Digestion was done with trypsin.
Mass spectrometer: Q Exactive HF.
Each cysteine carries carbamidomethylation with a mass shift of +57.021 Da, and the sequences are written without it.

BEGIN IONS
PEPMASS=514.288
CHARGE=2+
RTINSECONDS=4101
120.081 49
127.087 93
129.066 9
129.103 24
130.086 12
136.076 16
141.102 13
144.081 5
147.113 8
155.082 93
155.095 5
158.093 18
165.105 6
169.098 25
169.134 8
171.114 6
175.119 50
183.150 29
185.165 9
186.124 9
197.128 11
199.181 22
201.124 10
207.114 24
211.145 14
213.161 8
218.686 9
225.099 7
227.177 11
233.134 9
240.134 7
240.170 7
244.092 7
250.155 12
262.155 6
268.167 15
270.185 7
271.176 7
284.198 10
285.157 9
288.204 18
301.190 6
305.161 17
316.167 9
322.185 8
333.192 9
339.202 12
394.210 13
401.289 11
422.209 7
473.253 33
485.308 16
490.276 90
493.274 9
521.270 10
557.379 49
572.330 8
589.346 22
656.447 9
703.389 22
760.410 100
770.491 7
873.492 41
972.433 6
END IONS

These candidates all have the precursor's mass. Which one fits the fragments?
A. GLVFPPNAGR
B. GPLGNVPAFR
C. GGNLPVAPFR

GPLGNVPAFR, option B. b and y ion matches: 3 for A, 9 for B and 4 for C.

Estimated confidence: 0.99
Labelled peaks: 175.12: y1+ +R, 322.19: y2+ +F, 490.28: y4+ +PA, 589.35: y5+ +V, 703.39: y6+ +N, 760.41: y7+ +G, 873.49: y8+ +L, 155.08: b2+ +GP, 268.17: b3+ +L, 158.09: y1-NH3+, 305.16: y2-NH3+, 473.25: y4-NH3+, 250.16: b3-H2O+, 521.27: b6-NH3+, 127.09: a2+, 240.17: a3+, 141.10: internal PA-CO, 169.10: internal PA, 169.13: internal VP-CO, 171.11: internal LG, 183.15: internal PL-CO, 197.13: internal VP, 211.15: internal PL, 285.16: internal LGN, 316.17: internal PAF, 120.08: imm(F)
Probable second peptide in the scan: AGENVGVLLR, charge 2, m/z 514.30; its peaks: 129.07: b2+, 288.20: y2+, 401.29: y3+, 557.38: y5+, 656.45: y6+, 770.49: y7+